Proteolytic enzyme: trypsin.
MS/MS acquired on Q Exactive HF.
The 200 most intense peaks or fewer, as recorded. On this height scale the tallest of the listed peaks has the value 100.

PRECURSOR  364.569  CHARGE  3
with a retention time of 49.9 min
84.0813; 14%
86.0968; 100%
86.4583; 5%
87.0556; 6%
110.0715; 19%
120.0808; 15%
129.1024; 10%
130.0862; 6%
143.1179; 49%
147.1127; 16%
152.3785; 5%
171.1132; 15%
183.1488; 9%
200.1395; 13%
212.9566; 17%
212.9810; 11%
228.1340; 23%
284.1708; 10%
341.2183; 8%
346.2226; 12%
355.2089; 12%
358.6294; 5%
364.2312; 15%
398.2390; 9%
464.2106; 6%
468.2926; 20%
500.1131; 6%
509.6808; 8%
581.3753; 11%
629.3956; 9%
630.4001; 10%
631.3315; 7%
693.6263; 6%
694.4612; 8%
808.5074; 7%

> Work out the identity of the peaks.
147.11 = y1+, 284.17 = y2+, 355.21 = y3+, 468.29 = y4+, 581.38 = y5+, 694.46 = y6+, 808.51 = y7+, 171.11 = b2+, 398.24 = b4+, 129.10 = y1-H2O+, 130.09 = y1-NH3+, 143.12 = a2+, 200.14 = LN-CO internal, 228.13 = LN internal, 341.22 = LNI internal, 84.08 = imm(K-NH3), 86.10 = imm(L/I), 87.06 = imm(N), 110.07 = imm(H)

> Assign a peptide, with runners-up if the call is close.
- AVLNILLAHK (prob. 0.99)